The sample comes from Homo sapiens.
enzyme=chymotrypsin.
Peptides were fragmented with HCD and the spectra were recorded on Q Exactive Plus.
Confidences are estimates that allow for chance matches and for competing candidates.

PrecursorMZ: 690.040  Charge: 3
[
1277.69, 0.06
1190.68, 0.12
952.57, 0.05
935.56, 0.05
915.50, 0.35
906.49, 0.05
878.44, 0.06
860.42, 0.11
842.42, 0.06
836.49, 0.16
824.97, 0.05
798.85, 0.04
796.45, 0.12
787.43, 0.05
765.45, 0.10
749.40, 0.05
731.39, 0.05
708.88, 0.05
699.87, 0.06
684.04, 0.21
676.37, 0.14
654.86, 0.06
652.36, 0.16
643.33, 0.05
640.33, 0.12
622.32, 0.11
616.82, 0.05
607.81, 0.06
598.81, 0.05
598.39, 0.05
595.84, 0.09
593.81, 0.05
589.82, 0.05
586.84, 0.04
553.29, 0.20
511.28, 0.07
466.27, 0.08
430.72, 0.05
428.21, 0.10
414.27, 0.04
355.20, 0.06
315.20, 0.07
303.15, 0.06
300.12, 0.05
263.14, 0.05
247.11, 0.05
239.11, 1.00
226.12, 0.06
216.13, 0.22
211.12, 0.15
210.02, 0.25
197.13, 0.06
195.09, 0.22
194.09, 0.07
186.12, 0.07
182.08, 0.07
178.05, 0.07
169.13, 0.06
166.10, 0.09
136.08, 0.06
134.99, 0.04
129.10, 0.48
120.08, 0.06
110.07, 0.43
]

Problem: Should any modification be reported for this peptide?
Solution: No modifications to list.

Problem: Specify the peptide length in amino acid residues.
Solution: It contains 20 residues.

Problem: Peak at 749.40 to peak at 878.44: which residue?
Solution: A gap of 129.04 fits glutamate (E), residue mass 129.04.

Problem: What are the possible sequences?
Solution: HTPVEGKEPGTVALVSKVGY (confident, 99%)

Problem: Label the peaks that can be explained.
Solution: {"y1": 182.08, "y4": 466.27, "y5": 553.29, "y6": 652.36, "y7": 765.45, "y8": 836.49, "y9": 935.56, "y12": 1190.68, "y12++": 595.84, "b2": 239.11, "b7": 749.40, "b8": 878.44, "b12++": 616.82, "b14++": 708.88, "b18++": 915.50, "y12-H2O++": 586.84, "b7-H2O": 731.39, "b8-H2O": 860.42, "b8-H2O++": 430.72, "b12-H2O++": 607.81, "b13-H2O++": 643.33, "b14-H2O++": 699.87, "b18-H2O++": 906.49, "a2": 211.12, "precursor-H2O+++": 684.04, "internal-PV-CO": 169.13, "internal-GK": 186.12, "internal-PV": 197.13, "internal-SK": 216.13, "internal-VSK": 315.20, "internal-KEP": 355.20, "internal-VSKV": 414.27, "internal-PVEGKE": 640.33, "Imm-H": 110.07, "Imm-Y": 136.08}